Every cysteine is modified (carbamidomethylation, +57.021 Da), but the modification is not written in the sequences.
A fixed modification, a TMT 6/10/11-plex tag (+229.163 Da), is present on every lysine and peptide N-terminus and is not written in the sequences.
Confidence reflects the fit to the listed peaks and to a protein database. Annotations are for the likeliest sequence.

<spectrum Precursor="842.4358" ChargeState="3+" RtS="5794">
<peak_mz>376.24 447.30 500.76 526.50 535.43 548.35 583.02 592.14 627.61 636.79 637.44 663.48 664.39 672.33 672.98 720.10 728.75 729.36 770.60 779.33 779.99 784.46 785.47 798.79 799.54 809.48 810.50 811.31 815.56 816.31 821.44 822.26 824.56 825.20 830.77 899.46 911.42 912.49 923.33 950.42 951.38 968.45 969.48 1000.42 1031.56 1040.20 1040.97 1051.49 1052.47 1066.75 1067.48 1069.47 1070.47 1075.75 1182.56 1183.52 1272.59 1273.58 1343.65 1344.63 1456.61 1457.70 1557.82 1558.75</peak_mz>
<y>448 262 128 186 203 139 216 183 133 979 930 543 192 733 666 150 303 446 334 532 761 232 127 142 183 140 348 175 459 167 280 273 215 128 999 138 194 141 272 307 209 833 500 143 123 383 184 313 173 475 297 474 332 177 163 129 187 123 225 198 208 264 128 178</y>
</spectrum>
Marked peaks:
y1 +K: 376.24
y2 +A: 447.30
y3 +T: 548.35
y5 +M[+15.9949]D: 810.50
y6 +T: 911.42
y7 +G: 968.45
y8 +T: 1069.47
y8 2+: 535.43
y9 +L: 1182.56
b7: 784.46
b8 +D: 899.46
b9 +T: 1000.42
b9 2+: 500.76
b12 +SNA: 1272.59
b12 2+: 636.79
b13 +A: 1343.65
b13 2+: 672.33
b14 +L: 1456.61
b14 2+: 729.36
b15 +T: 1557.82
b15 2+: 779.33
b20 2+: 1040.20
y7-H2O: 950.42
y8-H2O: 1051.49
b15-H2O 2+: 770.60
b21-H2O 2+: 1066.75
y4 or b13-H2O 2+: 663.48
y12 2+ or b14-H2O 2+: 720.10
b21 2+ or y20-H2O 2+: 1075.75
b7 isotope: 785.47
y5 isotope: 811.31
y6 isotope: 912.49
y7-H2O isotope: 951.38
y7 isotope: 969.48
y8 isotope: 1070.47
y9 isotope: 1183.52
b12 isotope: 1273.58
b13 isotope: 1344.63
Putative peptide: GAAQGGLDTSNAALTGTM[+15.9949]DTAK [confident]
Theoretical neutral mass: 2524.2845 Da
Error: +0.4 ppm
Explained intensity: 59%
Organism: Mus musculus
Precursor neutral mass: 2524.286 Da
Residues the ladder does not order: G1-L7, S10-A12, M18-D19

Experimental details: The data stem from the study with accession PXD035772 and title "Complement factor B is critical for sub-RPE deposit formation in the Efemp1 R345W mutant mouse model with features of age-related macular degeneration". Organism(s): Mus musculus. Cleavage enzyme: trypsin. Instrument used: Orbitrap Fusion Lumos. Fragmentation used: CID. Expect fragment mass errors of up to 0.5 m/z.